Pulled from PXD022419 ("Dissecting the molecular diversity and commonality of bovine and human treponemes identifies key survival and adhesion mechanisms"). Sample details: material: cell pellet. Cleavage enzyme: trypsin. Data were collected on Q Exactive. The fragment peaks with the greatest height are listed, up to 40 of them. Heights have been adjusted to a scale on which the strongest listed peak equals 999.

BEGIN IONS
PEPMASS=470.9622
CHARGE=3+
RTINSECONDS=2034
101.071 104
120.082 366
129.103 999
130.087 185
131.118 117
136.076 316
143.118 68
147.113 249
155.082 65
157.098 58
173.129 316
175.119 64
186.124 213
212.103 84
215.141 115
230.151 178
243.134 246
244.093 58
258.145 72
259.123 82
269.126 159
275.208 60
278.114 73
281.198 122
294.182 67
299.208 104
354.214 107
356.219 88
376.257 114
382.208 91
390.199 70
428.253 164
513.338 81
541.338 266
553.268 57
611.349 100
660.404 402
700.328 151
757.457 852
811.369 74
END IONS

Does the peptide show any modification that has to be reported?
No, there is none to report.

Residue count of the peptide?
Number of residues: 14.

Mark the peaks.
147.113 y_1 +K, 275.208 y_2 +K, 376.257 y_3 +T, 660.404 y_7, 757.457 y_8 +P, 186.124 b_2 +GK, 299.208 b_3 +I, 428.253 b_4 +E, 541.338 b_5 +I, 129.103 y_1-H2O, 130.087 y_1-NH3, 281.198 b_3-H2O, 513.338 a_5, 212.103 internal PGG, 269.126 internal PGGG, 356.219 internal IEI, 382.208 internal PGGGI

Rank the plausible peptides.
GKIEILPGGGITKK 0.99

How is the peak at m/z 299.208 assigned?
m/z 299.208 corresponds to b_3, i.e. the first 3 residues (GKI), charge 1+.

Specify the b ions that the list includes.
b2, b3, b4 and b5.

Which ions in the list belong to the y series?
y1, y2, y3, y7 and y8.

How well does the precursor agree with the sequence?
By calculation the m/z is 470.9608, which means an error of +3.0 ppm.